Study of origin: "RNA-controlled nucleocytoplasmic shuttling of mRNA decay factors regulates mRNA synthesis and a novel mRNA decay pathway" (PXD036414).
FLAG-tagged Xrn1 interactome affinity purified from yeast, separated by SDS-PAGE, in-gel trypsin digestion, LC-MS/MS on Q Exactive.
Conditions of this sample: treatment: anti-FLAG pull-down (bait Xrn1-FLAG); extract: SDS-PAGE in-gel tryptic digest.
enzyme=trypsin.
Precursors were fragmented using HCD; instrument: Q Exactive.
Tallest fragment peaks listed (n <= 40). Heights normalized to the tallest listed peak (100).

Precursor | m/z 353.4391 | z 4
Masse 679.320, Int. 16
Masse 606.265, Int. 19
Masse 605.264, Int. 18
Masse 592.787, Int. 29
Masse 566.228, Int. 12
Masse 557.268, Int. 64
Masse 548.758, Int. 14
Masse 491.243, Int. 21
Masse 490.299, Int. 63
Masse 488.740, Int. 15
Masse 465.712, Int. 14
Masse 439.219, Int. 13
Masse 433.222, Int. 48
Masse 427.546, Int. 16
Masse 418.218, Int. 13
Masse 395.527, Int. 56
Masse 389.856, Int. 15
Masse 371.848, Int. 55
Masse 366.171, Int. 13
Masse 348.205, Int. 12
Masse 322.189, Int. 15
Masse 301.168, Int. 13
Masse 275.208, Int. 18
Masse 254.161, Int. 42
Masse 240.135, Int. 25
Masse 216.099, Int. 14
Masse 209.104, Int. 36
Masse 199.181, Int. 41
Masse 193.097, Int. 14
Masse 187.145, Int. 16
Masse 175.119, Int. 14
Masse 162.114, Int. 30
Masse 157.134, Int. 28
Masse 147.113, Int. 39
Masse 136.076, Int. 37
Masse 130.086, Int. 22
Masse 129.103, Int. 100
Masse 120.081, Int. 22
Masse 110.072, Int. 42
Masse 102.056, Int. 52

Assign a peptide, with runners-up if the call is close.
LLAHENNESQKK
Certainty: confident

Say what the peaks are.
102.056 (E immonium); 110.072 (H immonium); 129.103 (y1-H2O); 130.086 (y1-NH3); 147.113 (y1); 199.181 (a2); 209.104 (int AH); 216.099 (int SQ); 275.208 (y2); 301.168 (y5-H2O^2); 322.189 (int LAH); 371.848 (y9^3); 395.527 (y10^3); 433.222 (y11^3); 488.740 (y8^2); 490.299 (y4); 548.758 (y9-NH3^2); 557.268 (y9^2); 592.787 (y10^2)

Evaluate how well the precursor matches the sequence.
The deviation from the calculated m/z of 353.4388 is +0.7 ppm.

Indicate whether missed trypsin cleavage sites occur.
Yes: after K11 (1 in all).

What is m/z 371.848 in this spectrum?
The ion y9^3 accounts for m/z 371.848: the last 9 residues (HENNESQKK), charge 3+.